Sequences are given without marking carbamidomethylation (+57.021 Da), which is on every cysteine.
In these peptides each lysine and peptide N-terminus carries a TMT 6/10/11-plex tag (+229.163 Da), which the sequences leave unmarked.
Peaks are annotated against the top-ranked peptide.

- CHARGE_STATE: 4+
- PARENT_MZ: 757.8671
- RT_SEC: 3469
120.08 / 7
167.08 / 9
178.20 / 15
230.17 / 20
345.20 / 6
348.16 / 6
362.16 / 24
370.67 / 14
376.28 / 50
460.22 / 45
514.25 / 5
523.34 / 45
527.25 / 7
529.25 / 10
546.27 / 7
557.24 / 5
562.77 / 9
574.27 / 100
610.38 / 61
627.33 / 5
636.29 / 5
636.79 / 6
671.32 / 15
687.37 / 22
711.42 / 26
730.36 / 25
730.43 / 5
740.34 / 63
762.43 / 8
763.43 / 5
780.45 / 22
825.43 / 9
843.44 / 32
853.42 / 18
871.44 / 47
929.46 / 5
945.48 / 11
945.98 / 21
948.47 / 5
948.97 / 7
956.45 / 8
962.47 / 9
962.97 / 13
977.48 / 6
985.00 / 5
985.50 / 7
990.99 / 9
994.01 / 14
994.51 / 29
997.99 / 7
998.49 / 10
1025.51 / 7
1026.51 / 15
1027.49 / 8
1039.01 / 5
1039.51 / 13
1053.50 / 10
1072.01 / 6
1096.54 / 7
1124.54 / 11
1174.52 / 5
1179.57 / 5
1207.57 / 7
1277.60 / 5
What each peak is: 574.27 [b3], 740.34 [b5-H2O], 610.38 [y3], 376.28 [y1], 871.44 [b6], 523.34 [y2], 460.22 [b2], 843.44 [a6], 711.42 [y4], 230.17 [tag ion], 853.42 [b6-H2O], 671.32 [b4], 120.08 [immonium F], 546.27 [a3], 345.20 [b1], 636.79 [y9-NH3++], 1179.57 [y18++], 557.24 [b3-NH3], 627.33 [internal-PFERP]
Call: DDNPSLP[Oxidation]PFERPEAEAM[Oxidation]CTSFK (very weak) / DDNPSLPP[Oxidation]FERPEAEAM[Oxidation]CTSFK (very weak) / DDNPSLPPFERP[Oxidation]EAEAM[Oxidation]CTSFK (very weak)
Neutral mass: 3027.439 Da

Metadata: This one is from Mus musculus. Experimental condition: run type: fraction series; material: liver; genotype: Hlcs floxed; time: 24 h fasted; tmt mix: eGFP-injected control and iCre-injected Hlcs liver knockout; fraction: 17. The protein sample was treated with trypsin for digestion. MS instrument: Orbitrap Fusion Lumos | fragmentation: HCD.